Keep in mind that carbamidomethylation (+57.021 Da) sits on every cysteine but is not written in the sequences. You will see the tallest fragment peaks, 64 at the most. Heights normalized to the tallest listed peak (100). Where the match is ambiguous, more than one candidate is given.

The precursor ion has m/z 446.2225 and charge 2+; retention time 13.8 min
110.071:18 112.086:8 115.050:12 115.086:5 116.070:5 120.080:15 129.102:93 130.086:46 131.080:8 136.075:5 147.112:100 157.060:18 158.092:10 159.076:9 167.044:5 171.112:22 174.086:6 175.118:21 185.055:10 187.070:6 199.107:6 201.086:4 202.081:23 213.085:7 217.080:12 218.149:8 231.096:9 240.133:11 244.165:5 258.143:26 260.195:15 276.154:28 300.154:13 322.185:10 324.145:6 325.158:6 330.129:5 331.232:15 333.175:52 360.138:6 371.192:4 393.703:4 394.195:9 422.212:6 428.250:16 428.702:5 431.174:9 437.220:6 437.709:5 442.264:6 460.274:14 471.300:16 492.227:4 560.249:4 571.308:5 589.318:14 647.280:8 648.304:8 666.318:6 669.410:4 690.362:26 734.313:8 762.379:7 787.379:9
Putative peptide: SNTEEALK
Conf.: 0.99
Mods: none
Precursor error: -4.6 ppm
Explained intensity: 47%
Cleavages seen: 6 of 7
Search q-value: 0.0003
From protein: A-kinase anchor protein 13 (AKAP13, Q12802)
Location: 2409-2416
Neutral mass: 890.430 Da
Assignments:
110.071 18 none
112.086 8 none
115.050 12 none
115.086 5 none
116.070 5 none
120.080 15 none
129.102 93 y1-H2O
130.086 46 y1-NH3
131.080 8 none
136.075 5 none
147.112 100 y1
157.060 18 none
158.092 10 none
159.076 9 none
167.044 5 none
171.112 22 none
174.086 6 a2
175.118 21 none
185.055 10 b2-NH3
187.070 6 none
199.107 6 none
201.086 4 none
202.081 23 b2
213.085 7 none
217.080 12 none
218.149 8 none
231.096 9 none
240.133 11 none
244.165 5 none
258.143 26 none
260.195 15 y2
276.154 28 none
300.154 13 none
322.185 10 none
324.145 6 none
325.158 6 none
330.129 5 internal EEA
331.232 15 y3
333.175 52 none
360.138 6 internal TEE
371.192 4 none
393.703 4 y7-H2O^2+
394.195 9 y7-NH3^2+
422.212 6 none
428.250 16 none
428.702 5 none
431.174 9 internal TEEA
437.220 6 parent-H2O^2+
437.709 5 parent-NH3^2+
442.264 6 y4-H2O
460.274 14 y4
471.300 16 none
492.227 4 none
560.249 4 none
571.308 5 y5-H2O
589.318 14 y5
647.280 8 none
648.304 8 none
666.318 6 none
669.410 4 none
690.362 26 y6
734.313 8 none
762.379 7 none
787.379 9 y7-NH3

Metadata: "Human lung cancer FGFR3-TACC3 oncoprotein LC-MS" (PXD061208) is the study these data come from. The sample comes from Homo sapiens. The study looks for interaction partners that may mediate oncogenesis driven by the FGFR3-TACC3 fusion in lung cancer. FLAG immunoprecipitates from A549 cells expressing FGFR3 or one of two FGFR3-TACC3 fusion variants (FTS, FTL) were analysed by label-free quantitative proteomics. Sample conditions: strain: A549; material: cell lysate immunoprecipitate; extract: anti-FLAG immunoprecipitation. Proteolysis: trypsin. Which instrument and fragmentation? Orbitrap Exploris 480 and HCD.